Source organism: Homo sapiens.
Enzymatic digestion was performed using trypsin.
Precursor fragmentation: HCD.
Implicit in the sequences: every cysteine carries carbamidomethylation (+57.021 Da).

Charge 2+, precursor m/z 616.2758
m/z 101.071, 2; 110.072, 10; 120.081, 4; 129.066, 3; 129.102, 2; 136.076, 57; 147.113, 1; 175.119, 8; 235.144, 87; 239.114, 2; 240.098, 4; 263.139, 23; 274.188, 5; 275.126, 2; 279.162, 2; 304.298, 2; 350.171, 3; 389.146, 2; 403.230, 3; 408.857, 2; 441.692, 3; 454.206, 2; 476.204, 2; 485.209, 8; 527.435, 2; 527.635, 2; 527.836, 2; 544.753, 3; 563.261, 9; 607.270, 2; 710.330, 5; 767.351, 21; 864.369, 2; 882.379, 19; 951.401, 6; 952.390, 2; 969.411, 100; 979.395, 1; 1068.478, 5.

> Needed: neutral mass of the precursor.
Neutral mass: 1230.537 Da; formula: (m/z − 1.00728) × 2.

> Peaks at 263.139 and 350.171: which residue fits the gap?
Difference 87.032, in line with serine (S) (residue mass 87.032).

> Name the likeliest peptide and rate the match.
1) YVSN[+0.9840]GFCEVR (prob. 0.99)

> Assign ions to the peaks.
120.081 (imm F); 136.076 (imm Y); 175.119 (y1); 235.144 (a2); 263.139 (b2); 274.188 (y2); 350.171 (b3); 389.146 (int CEV); 403.230 (y3); 441.692 (y7++); 476.204 (y8-H2O++); 485.209 (y8++); 563.261 (y4); 607.270 (precursor-H2O++); 710.330 (y5); 767.351 (y6); 864.369 (y7-H2O); 882.379 (y7); 951.401 (y8-H2O); 952.390 (y8-NH3); 969.411 (y8); 1068.478 (y9)

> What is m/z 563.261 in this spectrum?
The ion y4 gives the peak at m/z 563.261; it corresponds to the last 4 residues (CEVR), charge 1+.

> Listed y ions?
y1, y2, y3, y4, y5, y6, y7, y8 and y9.

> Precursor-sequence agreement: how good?
The expected m/z is 616.2742, making the error +2.5 ppm.

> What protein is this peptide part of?
NEDD4-binding protein 2-like 2 (N4BP2L2, Q92802), residues 360 to 369.